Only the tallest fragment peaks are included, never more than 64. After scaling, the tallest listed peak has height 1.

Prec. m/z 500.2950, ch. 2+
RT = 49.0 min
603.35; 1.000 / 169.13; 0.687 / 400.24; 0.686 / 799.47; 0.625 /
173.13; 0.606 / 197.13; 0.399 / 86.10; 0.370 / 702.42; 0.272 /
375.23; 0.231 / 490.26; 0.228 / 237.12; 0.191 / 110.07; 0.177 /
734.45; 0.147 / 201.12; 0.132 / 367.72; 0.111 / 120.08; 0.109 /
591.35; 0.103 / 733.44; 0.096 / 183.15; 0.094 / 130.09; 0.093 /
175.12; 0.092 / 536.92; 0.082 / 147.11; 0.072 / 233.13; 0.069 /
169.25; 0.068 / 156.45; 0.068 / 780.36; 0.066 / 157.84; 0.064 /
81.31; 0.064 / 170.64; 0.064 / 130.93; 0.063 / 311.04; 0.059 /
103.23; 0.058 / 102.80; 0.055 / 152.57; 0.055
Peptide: SLPVIDISR (prob. 0.99)
Mods: none
Molecular formula: C44H78N12O14
Monoisotopic mass: 998.5760 Da
Precursor mass error: -0.6 ppm
Bonds covered: 6 of 8
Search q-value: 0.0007
Order not fixed by the main ion series: S1-L2, I7-S8
Ions assigned:
ion	m/z
immonium L/I	86.10
int(PV-CO)	169.13
a2	173.13
y1	175.12
int(PV)	197.13
b2	201.12
y4-NH3++	237.12
y3	375.23
y7++	400.24
y4	490.26
y5	603.35
y6	702.42
y7	799.47

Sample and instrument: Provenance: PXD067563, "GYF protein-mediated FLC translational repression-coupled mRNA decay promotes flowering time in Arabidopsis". Sampled organism(s): Arabidopsis thaliana. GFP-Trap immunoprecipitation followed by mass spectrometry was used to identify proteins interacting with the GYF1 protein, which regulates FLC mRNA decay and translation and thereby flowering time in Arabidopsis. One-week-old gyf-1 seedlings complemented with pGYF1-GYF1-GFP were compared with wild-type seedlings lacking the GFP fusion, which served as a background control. The sample: material: seedlings; time: 1 week old; genotype: wild type; treatment: GFP-Trap pull-down; extract: GFP-Trap immunoprecipitate, on-bead digest. Proteins were proteolysed with trypsin. The fragmentation method was HCD, and the measurements were made on Orbitrap Eclipse.